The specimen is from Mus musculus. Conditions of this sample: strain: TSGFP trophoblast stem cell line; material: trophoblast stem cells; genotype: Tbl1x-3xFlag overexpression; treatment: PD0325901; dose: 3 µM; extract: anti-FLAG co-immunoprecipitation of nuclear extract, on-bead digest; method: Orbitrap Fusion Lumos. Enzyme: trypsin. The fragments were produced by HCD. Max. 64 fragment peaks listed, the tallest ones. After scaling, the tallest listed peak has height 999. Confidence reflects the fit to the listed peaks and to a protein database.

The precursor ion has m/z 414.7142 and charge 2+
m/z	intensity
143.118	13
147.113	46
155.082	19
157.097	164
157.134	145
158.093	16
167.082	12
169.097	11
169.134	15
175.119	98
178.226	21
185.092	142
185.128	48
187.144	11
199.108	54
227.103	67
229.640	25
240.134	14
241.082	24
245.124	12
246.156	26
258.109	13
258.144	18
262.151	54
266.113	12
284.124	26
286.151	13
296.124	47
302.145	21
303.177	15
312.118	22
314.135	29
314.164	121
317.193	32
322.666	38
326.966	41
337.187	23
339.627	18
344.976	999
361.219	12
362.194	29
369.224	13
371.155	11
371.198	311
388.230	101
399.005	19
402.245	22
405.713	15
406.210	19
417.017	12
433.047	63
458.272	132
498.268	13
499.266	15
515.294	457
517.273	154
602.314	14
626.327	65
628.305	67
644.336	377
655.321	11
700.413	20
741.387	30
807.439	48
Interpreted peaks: 515.294 y5 | 644.336 y6 | 371.198 y7++ | 157.097 a2 | 185.092 b2 | 458.272 y4 | 175.119 y1 | 227.103 PE internal | 626.327 y6-H2O | 262.151 y2 | 199.108 PE-CO internal | 296.124 b3-H2O | 741.387 y7 | 314.135 b3 | 362.194 y7-H2O++ | 284.124 PEG internal | 229.640 y4++ | 155.082 GP internal | 158.093 y1-NH3 | 405.713 precursor-H2O++ | 498.268 y5-NH3 | 167.082 b2-H2O | 245.124 y2-NH3 | 361.219 y3 | 266.113 PEG-H2O internal | 371.155 b4
Interpretation: SPEGPVSR
Probability: 0.99
Mods: none
Explained intensity: 49%
Protein match: Ubiquitin carboxyl-terminal hydrolase 36 (Usp36, B1AQJ2)
Taxon: Mus musculus
Precursor neutral mass: 827.414 Da
Order taken from the database: none